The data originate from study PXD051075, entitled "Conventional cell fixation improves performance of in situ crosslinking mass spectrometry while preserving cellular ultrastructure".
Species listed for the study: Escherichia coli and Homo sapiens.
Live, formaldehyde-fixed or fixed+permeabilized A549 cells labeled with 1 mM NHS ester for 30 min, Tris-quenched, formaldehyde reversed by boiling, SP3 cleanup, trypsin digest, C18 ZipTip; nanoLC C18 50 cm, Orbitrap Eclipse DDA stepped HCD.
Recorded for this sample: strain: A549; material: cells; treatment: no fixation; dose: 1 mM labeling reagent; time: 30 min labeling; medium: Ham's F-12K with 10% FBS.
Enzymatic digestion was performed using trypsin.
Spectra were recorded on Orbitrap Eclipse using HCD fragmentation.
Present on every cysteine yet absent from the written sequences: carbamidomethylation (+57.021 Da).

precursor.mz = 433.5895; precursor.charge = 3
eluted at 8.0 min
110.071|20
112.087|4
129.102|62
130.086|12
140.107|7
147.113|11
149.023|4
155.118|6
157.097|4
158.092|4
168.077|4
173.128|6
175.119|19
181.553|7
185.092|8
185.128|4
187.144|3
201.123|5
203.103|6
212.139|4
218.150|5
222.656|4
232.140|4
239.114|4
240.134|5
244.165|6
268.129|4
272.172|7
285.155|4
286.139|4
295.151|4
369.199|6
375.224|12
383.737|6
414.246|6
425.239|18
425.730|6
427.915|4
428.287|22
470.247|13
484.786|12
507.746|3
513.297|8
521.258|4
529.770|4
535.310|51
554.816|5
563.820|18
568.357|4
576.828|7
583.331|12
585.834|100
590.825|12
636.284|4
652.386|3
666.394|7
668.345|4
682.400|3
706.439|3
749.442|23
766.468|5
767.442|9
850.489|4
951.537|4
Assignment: KTTTTPGRK(prop)PR
How sure: probable
Competing matches: -
Molecular formula: C55H99N19O17; Error: +0.0 ppm; Bond coverage: 6 of 10; Organism: Homo sapiens
Explained peaks: imm R-17 = 112.087 | b3-18(2+) = 157.097 | y1-17 = 158.092 | y1 = 175.119 | internal-TT-18 = 185.092 | internal-TT = 203.103 | b2-18 = 212.139 | y2 = 272.172 | y6-17(2+) = 375.224 | y6(2+) = 383.737 | p-17(3+) = 427.915 | y8(2+) = 484.786 | y9(2+) = 535.310 | y10-18(2+) = 576.828 | y10(2+) = 585.834 | y5-17 = 652.386 | y6-17 = 749.442 | y6 = 766.468 | y7-17 = 850.489 | y8-17 = 951.537